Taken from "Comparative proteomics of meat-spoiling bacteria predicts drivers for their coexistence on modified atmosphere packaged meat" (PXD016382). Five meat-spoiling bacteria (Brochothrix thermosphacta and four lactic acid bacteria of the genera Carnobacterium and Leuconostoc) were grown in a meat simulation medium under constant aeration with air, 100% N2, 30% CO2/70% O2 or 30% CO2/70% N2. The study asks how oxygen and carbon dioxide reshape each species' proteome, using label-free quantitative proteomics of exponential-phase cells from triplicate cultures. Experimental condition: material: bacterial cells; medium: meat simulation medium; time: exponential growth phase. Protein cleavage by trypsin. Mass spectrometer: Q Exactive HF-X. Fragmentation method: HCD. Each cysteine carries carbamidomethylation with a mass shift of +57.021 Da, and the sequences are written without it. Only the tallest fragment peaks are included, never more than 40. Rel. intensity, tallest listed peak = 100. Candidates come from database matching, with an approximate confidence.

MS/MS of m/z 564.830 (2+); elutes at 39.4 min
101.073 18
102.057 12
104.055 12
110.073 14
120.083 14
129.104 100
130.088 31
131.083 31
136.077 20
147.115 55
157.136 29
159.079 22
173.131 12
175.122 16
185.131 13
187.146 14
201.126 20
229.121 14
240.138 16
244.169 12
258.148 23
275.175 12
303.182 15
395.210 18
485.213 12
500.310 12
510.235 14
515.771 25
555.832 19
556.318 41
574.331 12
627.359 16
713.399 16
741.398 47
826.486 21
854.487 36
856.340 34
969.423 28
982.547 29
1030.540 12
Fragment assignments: y1 +K at 147.115, y2 +Q at 275.175, y8²⁺ at 500.310, b5 at 627.359, b6 +N at 741.398, b7 +L at 854.487, b8 +Q at 982.547, y1-H2O at 129.104, y1-NH3 at 130.088, y2-NH3 at 258.148, y7-NH3 at 826.486, a1 at 102.057, p-NH3²⁺ at 556.318, Imm-Q at 101.073
Possible peptides:
* ERDLLNLQK [98%]
Formula: C48H85N15O16 | Matched intensity: 49% | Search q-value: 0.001 | Neutral mass: 1127.645 Da